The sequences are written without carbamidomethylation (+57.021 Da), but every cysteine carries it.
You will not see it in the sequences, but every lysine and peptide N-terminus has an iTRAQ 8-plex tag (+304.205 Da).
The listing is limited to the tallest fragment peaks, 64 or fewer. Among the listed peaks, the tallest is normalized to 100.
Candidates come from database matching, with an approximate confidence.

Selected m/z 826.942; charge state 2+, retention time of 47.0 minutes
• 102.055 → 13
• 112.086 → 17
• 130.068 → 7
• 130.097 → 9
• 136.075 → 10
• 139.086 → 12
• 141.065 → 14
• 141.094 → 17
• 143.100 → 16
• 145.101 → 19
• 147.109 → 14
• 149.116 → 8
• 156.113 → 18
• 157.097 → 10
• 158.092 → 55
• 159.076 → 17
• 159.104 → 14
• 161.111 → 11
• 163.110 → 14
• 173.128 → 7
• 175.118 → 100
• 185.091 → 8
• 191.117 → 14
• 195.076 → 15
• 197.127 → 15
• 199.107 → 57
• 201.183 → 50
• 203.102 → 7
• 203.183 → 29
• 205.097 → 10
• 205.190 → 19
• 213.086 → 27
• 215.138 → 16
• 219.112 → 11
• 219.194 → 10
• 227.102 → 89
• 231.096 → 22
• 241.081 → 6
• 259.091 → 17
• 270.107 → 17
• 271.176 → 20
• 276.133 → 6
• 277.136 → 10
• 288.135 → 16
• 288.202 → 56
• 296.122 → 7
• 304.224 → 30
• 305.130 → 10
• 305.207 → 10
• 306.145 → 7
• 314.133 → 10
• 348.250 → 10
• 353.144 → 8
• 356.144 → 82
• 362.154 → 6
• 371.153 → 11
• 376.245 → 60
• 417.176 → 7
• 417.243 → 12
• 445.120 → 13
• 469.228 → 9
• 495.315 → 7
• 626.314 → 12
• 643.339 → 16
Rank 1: AFGTETVPEELR
Match probability: 90%
Elemental formula: C66[13C]7H117N18[15N]O24 | Theoretical neutral mass: 1651.8724 Da | Explained intensity: 39% | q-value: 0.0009 | Protein match: Calmodulin-regulated spectrin-associated protein 2 (Camsap2, D4AEC2) | Precursor neutral mass: 1651.869 Da | Stretches of unproven order: F2-V7, P8-E9
Ion assignments: 175.118 y1, 288.202 y2, 417.243 y3, 643.339 y5, 376.245 b1, 158.092 y1-17, 271.176 y2-17, 626.314 y5-17, 348.250 a1, 288.135 int FGT-18, 306.145 int FGT, 356.144 int PEE, 469.228 int PEEL, 102.055 immonium E, 112.086 immonium R-17, 305.207 whole tag

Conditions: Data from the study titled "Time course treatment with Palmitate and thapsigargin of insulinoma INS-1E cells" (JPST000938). Derived from Rattus rattus. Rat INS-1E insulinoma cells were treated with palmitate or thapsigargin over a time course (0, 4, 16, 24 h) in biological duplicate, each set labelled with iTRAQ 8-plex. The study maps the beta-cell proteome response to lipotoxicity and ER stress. The digest was prepared with trypsin. Instrument: LTQ Orbitrap Velos (fragmentation by HCD).